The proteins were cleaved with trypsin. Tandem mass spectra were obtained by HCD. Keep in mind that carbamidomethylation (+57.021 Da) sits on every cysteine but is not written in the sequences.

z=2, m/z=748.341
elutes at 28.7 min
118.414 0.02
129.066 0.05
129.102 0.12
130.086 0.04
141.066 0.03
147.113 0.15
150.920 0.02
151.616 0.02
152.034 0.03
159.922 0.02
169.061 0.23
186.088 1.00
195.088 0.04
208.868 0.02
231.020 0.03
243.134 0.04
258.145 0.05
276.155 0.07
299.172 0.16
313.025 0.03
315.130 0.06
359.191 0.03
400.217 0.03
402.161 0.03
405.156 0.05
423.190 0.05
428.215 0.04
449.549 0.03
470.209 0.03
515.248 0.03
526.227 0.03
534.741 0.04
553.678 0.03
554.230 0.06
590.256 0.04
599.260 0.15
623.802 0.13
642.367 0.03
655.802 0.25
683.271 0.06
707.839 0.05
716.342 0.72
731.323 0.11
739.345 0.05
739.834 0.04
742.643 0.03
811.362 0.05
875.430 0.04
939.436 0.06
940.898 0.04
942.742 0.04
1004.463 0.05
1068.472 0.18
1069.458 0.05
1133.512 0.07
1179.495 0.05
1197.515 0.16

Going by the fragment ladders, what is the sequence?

Since the precursor at m/z 748.341 has charge 2+, its neutral mass is 1494.667 Da.

y ladder, read from the C-terminal end, beginning with water plus a proton (19.018):
y1 147.113: +128.095 = K
y2 276.155: +129.042 = E
y3 423.190: +147.035 = M(+15.99)
y4 554.230: +131.040 = M
y5 683.271: +129.041 = E
y6 811.362: +128.091 = K
y7 939.436: +128.074 = Q
y8 1068.472: +129.036 = E
y9 1197.515: +129.043 = E
Mass difference, last y ion to MH+: 298.16 = a gap that this step does not resolve

Reading the b ions from the N-terminus, with a proton (1.007) as the start:
b2 186.088: +185.081 = possibly A + N, or G + Q
b3 299.172: +113.084 = L/I
b4 428.215: +129.043 = E

Combined: <185.081>LEEQKEMM(ox)EK. These steps give only the mass of each gap. L is written for L/I.

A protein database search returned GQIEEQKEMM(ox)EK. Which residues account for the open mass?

185.081 Da is GQ, whose residues add up to 185.080.
Calculated mass 1494.669 Da; observed 1494.667 Da.

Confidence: 90%
Alternative assignments: GQIEEQKEM(ox)MEK (5%)
Ion assignments, taking the likeliest candidate: 147.113 [y1+], 276.155 [y2+], 423.190 [y3+], 554.230 [y4+], 683.271 [y5+], 811.362 [y6+], 939.436 [y7+], 1068.472 [y8+], 534.741 [y8++], 1197.515 [y9+], 599.260 [y9++], 655.802 [y10++], 186.088 [b2+], 299.172 [b3+], 428.215 [b4+], 129.102 [y1-H2O+], 130.086 [y1-NH3+], 258.145 [y2-H2O+], 359.191 [y3-CH4SO+], 875.430 [y7-CH4SO+], 526.227 [y8-NH3++], 1133.512 [y9-CH4SO+], 1179.495 [y9-H2O+], 590.256 [y9-H2O++], 623.802 [y10-CH4SO++], 169.061 [b2-NH3+], 400.217 [a4+], 716.342 [p-CH4SO++], 739.345 [p-H2O++], 739.834 [p-NH3++], 243.134 [internal IE], 515.248 [internal EEQK]